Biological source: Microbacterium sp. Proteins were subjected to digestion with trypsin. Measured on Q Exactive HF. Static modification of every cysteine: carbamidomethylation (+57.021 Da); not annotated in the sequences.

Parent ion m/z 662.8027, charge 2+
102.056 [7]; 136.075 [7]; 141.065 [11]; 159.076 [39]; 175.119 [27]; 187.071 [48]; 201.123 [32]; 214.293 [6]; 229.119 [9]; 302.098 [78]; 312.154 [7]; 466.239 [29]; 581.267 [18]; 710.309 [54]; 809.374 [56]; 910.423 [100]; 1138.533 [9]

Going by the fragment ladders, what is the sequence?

With a charge of 2+, the precursor at m/z 662.8027 amounts to 1323.591 Da as a neutral molecule.

y ions, from the C-terminus, starting at water plus a proton (19.018):
y1 175.119: +156.101 = R
y3 466.239: +291.120 = possibly Q + Y (order not shown)
y4 581.267: +115.028 = D
y5 710.309: +129.042 = E
y6 809.374: +99.065 = V
y7 910.423: +101.049 = T
y9 1138.533: +228.110 = possibly D + L/I, or E + V, or M + P (order not shown)
The gap from the last y ion to the whole peptide (MH+) is 186.07, which corresponds to possibly W, or A + D, or E + G (order not shown)

b-ion ladder, read starting at the N-terminus, from a single proton (1.007):
b 187.071: +186.064 = possibly W, or A + D, or E + G (order not shown)
b 302.098: +115.027 = D

Joining the ladders at b 302.098 and y 910.423: 113.08 = L/I

Putting the steps together: {186.064}DLTVED{291.120}R. This is not a full sequence. Read L as L or I.

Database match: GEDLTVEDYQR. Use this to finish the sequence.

186.064 Da is GE, whose residues add up to 186.064.
291.120 Da is YQ, whose residues add up to 291.122.
Peptide mass: 1323.594 Da (calculated).

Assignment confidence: 99%
Fragment annotation: y7 910.423; b3 302.098; y6 809.374; y5 710.309; b2 187.071; a2 159.076; internal TV 201.123; y3 466.239; y1 175.119; y4 581.267; internal DL 229.119; y9 1138.533; imm. E 102.056; imm. Y 136.075